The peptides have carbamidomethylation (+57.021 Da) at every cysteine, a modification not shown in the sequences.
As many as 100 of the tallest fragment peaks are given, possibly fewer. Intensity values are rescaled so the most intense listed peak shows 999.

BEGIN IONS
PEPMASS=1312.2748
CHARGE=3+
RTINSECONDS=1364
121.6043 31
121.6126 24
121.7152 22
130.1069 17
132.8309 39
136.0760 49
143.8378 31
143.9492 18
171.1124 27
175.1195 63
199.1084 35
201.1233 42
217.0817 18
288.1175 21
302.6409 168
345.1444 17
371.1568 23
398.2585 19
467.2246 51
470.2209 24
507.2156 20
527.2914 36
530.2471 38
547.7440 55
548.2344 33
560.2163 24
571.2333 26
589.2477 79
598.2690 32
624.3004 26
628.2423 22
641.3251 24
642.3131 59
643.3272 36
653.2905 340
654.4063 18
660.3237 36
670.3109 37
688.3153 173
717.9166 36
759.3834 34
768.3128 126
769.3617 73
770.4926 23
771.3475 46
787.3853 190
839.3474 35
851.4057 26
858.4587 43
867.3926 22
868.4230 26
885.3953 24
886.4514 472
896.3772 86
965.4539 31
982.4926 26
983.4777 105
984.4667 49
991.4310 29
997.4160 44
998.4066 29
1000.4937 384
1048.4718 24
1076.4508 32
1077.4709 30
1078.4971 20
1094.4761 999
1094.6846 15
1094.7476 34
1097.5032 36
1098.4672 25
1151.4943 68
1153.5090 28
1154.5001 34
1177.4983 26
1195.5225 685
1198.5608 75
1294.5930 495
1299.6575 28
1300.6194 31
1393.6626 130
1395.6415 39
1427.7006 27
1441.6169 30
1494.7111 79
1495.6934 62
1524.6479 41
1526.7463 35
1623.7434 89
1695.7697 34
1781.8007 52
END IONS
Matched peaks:
y1	175.1195
y3	467.2246
y5	653.2905
y6	768.3128
y7	839.3474
y8	896.3772
y9	997.4160
y10	1094.4761
y10²⁺	547.7440
y11	1195.5225
y11²⁺	598.2690
y12	1294.5930
y13	1393.6626
y14	1494.7111
y15	1623.7434
y17	1781.8007
b5	589.2477
b6	688.3153
b7	787.3853
b8	886.4514
b9	1000.4937
b12	1299.6575
b14	1427.7006
b5-H2O	571.2333
b6-H2O	670.3109
b9-H2O	982.4926
b9-NH3	983.4777
b12-H2O²⁺	641.3251
a6	660.3237
a8	858.4587
AV internal	171.1124
PT internal	199.1084
TV internal	201.1233
DT internal	217.0817
SAE internal	288.1175
Y immonium	136.0760
Suggested sequence: KEDTDVVVNPTTGAVDEYGYSAETVVTPTGADGEYER (very high)
Modified residues: none; Theoretical neutral mass: 3933.7916 Da; Mass error: +2.8 ppm; Matched intensity: 73%; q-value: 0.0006; From protein: Abscisic stress ripening (LOC100844019, I1IN83); Protein positions: 14-50; Species: Brachypodium distachyon; Residues the ladder does not order: K1-D5, P10-T12, G13-A14, V15-Y20, S21-A22, G33-E34, Y35-E36

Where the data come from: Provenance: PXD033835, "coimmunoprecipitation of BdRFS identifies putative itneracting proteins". organism=Brachypodium distachyon. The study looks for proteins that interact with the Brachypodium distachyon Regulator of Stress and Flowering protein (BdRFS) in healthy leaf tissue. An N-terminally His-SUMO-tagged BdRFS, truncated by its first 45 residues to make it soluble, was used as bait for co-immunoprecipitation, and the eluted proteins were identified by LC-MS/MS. Experimental condition: material: leaf; health: healthy; extract: co-immunoprecipitation eluate, in-gel trypsin digest. Digestion enzyme: trypsin. Run on Q Exactive HF, fragmented with HCD.